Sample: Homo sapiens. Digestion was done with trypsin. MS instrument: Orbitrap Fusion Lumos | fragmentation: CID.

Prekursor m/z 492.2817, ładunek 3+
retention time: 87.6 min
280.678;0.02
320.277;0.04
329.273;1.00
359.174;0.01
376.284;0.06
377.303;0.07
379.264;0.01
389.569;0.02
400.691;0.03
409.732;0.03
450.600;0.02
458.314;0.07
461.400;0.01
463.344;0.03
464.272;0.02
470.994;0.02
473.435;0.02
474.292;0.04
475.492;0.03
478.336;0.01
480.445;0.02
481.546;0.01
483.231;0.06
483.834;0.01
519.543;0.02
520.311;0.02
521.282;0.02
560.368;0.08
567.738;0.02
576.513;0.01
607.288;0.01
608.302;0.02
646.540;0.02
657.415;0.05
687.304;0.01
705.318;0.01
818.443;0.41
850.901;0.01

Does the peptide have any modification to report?
Modified: yes (a TMT 6/10/11-plex tag on the N-terminus and a TMT 6/10/11-plex tag on K9).

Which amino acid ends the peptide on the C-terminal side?
K (lysine).

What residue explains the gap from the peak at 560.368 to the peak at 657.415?
It works out to 97.047, which fits proline (P) (residue mass 97.053).

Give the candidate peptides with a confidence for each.
(+229.16)-SWDSLPPSK(+229.16)
Match probability: 0.95
Other contenders: -

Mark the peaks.
- 280.68: y3^2
- 376.28: y1
- 560.37: y3
- 657.42: y4
- 687.30: b4-H2O
- 705.32: b4
- 818.44: b5